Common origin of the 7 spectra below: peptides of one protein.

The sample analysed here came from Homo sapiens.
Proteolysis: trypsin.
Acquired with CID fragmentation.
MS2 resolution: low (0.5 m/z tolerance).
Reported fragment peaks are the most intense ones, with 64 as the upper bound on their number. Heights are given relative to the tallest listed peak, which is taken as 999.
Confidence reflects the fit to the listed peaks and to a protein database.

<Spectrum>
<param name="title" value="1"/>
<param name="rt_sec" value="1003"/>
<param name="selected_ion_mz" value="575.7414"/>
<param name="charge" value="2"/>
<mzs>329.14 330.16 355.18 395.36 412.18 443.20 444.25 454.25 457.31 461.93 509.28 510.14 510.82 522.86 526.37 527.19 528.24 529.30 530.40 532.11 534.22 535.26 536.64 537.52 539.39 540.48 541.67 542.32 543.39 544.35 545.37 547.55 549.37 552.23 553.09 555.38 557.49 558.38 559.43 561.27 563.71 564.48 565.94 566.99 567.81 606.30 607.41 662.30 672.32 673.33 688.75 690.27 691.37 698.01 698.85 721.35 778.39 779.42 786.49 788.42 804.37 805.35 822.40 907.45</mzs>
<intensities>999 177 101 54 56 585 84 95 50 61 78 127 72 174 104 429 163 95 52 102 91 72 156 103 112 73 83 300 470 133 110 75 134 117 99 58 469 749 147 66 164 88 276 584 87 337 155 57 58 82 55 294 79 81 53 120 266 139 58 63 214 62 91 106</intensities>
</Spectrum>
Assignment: ENEGDYNPGR
Confidence in the match: 0.99
Peaks accounted for: 329.14: y3; 443.20: y4; 606.30: y5; 721.35: y6; 778.39: y7; 907.45: y8; 454.25: y8(2+); 822.40: b7; 355.18: b3-H2O; 412.18: b4-H2O; 527.19: b5-H2O; 690.27: b6-H2O; 804.37: b7-H2O; 566.99: p-H2O(2+); 444.25: y4 M+1; 528.24: b5-H2O M+1; 607.41: y5 M+1; 779.42: y7 M+1

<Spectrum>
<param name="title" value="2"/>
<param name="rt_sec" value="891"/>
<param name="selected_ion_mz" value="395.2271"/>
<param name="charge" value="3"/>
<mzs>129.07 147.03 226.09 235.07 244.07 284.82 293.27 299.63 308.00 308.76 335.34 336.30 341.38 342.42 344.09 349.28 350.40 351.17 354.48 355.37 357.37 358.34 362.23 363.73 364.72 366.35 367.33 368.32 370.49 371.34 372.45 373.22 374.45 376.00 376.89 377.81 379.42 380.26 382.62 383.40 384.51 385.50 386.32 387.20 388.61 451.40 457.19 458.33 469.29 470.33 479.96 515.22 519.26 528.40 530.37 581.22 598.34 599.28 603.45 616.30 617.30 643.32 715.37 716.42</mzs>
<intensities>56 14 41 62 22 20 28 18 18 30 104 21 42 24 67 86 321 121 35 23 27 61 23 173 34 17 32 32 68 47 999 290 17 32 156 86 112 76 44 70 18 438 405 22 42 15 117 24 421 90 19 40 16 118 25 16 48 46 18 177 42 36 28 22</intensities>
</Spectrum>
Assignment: KPSSDTVPKPK
Confidence in the match: 0.99
Peaks accounted for: 244.07: y2; 372.45: y3; 469.29: y4; 335.34: y6(2+); 528.40: y10(2+); 515.22: b5; 616.30: b6; 715.37: b7; 358.34: b7(2+); 349.28: b7-H2O(2+); 470.33: y4 M+1; 617.30: b6 M+1

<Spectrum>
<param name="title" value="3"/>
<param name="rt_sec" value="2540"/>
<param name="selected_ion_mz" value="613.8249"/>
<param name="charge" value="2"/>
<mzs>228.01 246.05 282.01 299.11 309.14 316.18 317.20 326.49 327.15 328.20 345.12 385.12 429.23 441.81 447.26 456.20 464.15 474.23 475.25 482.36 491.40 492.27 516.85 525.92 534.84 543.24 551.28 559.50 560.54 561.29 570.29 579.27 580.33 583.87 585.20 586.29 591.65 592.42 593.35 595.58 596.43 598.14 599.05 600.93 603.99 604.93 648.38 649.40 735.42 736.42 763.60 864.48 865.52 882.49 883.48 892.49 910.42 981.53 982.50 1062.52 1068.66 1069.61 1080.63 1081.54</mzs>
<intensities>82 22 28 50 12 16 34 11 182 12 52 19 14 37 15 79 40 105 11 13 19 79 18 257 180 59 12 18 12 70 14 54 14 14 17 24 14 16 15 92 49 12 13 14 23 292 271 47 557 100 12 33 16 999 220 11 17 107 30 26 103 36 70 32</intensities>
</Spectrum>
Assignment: SASVFSPSFGLK
Confidence in the match: 0.99
Peaks accounted for: 648.38: y6; 735.42: y7; 882.49: y8; 441.81: y8(2+); 981.53: y9; 1068.66: y10; 534.84: y10(2+); 246.05: b3; 345.12: b4; 492.27: b5; 579.27: b6; 1080.63: b11; 864.48: y8-H2O; 525.92: y10-H2O(2+); 228.01: b3-H2O; 327.15: b4-H2O; 474.23: b5-H2O; 561.29: b6-H2O; 1062.52: b11-H2O; 604.93: p-H2O(2+); 475.25: b5-H2O M+1; 580.33: b6 M+1; 649.40: y6 M+1; 736.42: y7 M+1; 883.48: y8 M+1; 982.50: y9 M+1; 1069.61: y10 M+1; 1081.54: b11 M+1

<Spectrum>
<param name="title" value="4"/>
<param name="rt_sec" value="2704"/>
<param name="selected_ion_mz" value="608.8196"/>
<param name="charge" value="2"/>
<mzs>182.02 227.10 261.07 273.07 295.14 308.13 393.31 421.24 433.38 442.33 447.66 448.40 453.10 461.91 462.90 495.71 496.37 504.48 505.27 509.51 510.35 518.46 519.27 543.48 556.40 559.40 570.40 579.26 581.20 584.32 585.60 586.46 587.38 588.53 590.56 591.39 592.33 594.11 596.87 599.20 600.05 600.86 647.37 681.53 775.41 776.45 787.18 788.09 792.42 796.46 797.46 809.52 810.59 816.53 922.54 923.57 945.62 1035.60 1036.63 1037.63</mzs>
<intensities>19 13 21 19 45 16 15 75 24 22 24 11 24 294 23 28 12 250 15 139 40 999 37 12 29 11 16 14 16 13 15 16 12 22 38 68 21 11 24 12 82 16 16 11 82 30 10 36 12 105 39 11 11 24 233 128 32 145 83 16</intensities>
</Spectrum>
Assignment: LHGLPEQFLY
Confidence in the match: 0.99
Peaks accounted for: 295.14: y2; 442.33: y3; 796.46: y6; 421.24: b4; 775.41: b7; 922.54: b8; 461.91: b8(2+); 1035.60: b9; 509.51: b9-H2O(2+); 518.46: b5 or b9(2+); 600.05: p-H2O(2+); 776.45: b7 M+1; 797.46: y6 M+1; 923.57: b8 M+1; 1036.63: b9 M+1

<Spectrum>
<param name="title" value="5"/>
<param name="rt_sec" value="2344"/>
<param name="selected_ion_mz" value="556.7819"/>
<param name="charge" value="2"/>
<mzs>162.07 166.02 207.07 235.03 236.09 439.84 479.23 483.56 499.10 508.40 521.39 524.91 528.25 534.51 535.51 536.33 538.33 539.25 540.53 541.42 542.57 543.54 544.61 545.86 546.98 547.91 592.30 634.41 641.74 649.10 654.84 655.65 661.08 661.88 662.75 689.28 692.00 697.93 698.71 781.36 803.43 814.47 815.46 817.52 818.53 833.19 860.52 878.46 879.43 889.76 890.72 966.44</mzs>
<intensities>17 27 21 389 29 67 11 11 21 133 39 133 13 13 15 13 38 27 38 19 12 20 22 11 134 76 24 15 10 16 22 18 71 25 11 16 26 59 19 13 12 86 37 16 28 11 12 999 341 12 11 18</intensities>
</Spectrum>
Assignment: PHPM[+15.9949]LPNYK
Confidence in the match: 0.99
Peaks accounted for: 521.39: y4; 878.46: y7; 439.84: y7(2+); 508.40: y8(2+); 235.03: b2; 592.30: b5; 207.07: a2; 879.43: y7 M+1

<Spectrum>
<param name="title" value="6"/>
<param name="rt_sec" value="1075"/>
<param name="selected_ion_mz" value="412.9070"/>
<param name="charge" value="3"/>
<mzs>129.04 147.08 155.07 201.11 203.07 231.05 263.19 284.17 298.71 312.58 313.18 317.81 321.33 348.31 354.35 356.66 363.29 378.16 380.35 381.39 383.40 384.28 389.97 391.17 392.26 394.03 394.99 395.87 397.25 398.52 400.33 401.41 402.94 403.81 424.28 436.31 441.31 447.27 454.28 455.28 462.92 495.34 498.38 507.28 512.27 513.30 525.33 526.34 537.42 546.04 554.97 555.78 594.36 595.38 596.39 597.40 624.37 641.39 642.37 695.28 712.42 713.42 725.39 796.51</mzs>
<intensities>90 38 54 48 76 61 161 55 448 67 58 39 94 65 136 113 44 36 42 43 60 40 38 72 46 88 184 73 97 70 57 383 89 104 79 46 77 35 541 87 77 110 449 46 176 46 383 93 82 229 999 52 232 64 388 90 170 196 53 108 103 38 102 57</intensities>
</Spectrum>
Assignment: KLAQAEAAGLHK
Confidence in the match: 0.99
Peaks accounted for: 147.08: y1; 284.17: y2; 397.25: y3; 454.28: y4; 525.33: y5; 263.19: y5(2+); 596.39: y6; 298.71: y6(2+); 725.39: y7; 363.29: y7(2+); 796.51: y8; 462.92: y9(2+); 498.38: y10(2+); 554.97: y11(2+); 313.18: b3; 441.31: b4; 512.27: b5; 641.39: b6; 321.33: b6(2+); 712.42: b7; 356.66: b7(2+); 129.04: y1-H2O; 436.31: y4-H2O; 507.28: y5-H2O; 354.35: y7-H2O(2+); 424.28: b4-NH3; 495.34: b5-NH3; 624.37: b6-NH3; 546.04: b11(2+) or y11-H2O(2+); 455.28: y4 M+1; 513.30: b5 M+1; 526.34: y5 M+1; 597.40: y6 M+1; 642.37: b6 M+1; 713.42: b7 M+1

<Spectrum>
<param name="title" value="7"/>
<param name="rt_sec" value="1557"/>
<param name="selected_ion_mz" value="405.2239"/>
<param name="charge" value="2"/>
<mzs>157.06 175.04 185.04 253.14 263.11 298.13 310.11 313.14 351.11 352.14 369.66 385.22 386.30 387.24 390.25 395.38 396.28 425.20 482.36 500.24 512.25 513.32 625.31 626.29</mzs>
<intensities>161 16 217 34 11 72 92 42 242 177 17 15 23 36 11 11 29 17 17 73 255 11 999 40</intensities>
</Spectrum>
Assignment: ALISDYK
Confidence in the match: 0.99
Peaks accounted for: 310.11: y2; 425.20: y3; 512.25: y4; 625.31: y5; 313.14: y5(2+); 185.04: b2; 298.13: b3; 385.22: b4; 500.24: b5; 157.06: a2; 396.28: p-H2O(2+); 513.32: y4 M+1; 626.29: y5 M+1

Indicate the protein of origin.
DNA topoisomerase 2-beta (TOP2B, Q02880).